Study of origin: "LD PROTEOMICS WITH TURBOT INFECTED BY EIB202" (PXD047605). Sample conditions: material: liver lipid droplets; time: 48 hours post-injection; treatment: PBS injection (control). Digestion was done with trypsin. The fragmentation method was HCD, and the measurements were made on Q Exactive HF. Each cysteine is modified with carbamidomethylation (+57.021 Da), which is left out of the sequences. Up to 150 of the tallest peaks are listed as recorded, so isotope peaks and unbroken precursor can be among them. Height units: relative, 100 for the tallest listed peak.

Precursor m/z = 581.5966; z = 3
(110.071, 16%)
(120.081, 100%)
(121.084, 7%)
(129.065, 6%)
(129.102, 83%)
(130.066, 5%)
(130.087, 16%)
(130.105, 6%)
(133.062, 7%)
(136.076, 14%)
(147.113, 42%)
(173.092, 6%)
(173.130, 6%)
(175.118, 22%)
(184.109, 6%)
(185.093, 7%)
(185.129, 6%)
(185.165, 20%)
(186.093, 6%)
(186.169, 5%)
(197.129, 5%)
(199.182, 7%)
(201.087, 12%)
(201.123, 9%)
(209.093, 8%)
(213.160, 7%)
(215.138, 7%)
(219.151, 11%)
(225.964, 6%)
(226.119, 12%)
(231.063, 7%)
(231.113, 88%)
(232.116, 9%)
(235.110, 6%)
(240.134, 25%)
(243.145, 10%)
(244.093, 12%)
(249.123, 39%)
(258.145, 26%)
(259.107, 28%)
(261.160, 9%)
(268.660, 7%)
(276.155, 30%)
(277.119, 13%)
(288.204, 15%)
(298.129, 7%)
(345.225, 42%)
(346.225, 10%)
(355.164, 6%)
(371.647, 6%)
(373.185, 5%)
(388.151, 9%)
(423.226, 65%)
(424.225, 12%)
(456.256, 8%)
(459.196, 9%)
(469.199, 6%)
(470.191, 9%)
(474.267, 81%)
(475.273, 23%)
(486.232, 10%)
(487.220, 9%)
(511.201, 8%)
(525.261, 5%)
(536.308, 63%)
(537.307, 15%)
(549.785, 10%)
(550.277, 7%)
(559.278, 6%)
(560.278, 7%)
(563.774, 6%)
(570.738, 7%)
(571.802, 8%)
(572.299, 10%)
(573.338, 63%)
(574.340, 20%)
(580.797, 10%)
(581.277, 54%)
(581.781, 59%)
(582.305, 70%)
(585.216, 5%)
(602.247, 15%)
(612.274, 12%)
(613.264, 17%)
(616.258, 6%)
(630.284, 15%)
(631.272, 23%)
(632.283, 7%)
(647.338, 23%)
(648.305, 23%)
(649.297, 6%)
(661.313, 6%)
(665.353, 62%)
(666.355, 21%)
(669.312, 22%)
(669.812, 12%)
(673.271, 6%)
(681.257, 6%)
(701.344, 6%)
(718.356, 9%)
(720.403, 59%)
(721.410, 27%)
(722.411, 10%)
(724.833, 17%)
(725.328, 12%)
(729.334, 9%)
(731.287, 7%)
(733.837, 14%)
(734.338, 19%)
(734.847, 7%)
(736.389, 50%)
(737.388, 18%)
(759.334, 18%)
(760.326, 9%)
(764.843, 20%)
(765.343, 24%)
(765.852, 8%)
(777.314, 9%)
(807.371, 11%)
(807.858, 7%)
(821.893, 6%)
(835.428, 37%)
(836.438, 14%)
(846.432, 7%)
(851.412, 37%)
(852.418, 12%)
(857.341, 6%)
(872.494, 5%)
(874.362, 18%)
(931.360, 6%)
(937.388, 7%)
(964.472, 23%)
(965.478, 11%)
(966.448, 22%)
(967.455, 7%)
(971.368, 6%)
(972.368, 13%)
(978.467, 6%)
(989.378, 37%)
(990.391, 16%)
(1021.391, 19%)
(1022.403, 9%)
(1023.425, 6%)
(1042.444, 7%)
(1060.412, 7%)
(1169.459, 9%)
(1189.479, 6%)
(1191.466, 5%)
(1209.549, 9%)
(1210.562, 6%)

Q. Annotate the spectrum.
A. 147.113: y1+, 276.155: y2+, 423.226: y3+, 536.308: y4+, 268.660: y4++, 665.353: y5+, 736.389: y6+, 851.412: y7+, 966.448: y8+, 1209.549: y10+, 669.312: y11++, 733.837: y12++, 807.371: y13++, 277.119: b2+, 129.102: y1-H2O+, 130.087: y1-NH3+, 258.145: y2-H2O+, 130.066: y2-NH3++, 647.338: y5-H2O+, 724.833: y12-H2O++, 259.107: b2-H2O+, 388.151: b3-H2O+, 631.272: b5-H2O+, 759.334: b6-H2O+, 760.326: b6-NH3+, 874.362: b7-H2O+, 989.378: b8-H2O+, 1060.412: b9-H2O+, 1189.479: b10-H2O+, 249.123: a2+, 173.092: internal-AE-CO, 201.087: internal-AE, 231.063: internal-DD, 244.093: internal-DQ, 261.160: internal-IF, 120.081: F immonium, 121.084: F immonium M+1, 130.105: y1-H2O+ M+1, 424.225: y3+ M+1, 537.307: y4+ M+1, 666.355: y5+ M+1, 669.812: y11++ M+1, 734.338: y12++ M+1, 737.388: y6+ M+1, 852.418: y7+ M+1, 967.455: y8+ M+1, 1210.562: y10+ M+1

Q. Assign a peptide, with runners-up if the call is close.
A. EFEKDQDDAEIFEK [confident]
Probably mixed in: NKDQGSM(+15.99)EDFVEGLR, 3+, precursor 580.93. Ions: 175.118: y1+, 243.145: b2+, 288.204: y2+, 345.225: y3+, 474.267: y4+, 486.232: b4+, 573.338: y5+, 630.284: b6+, 720.403: y6+, 835.428: y7+, 964.472: y8+, 1021.391: b9+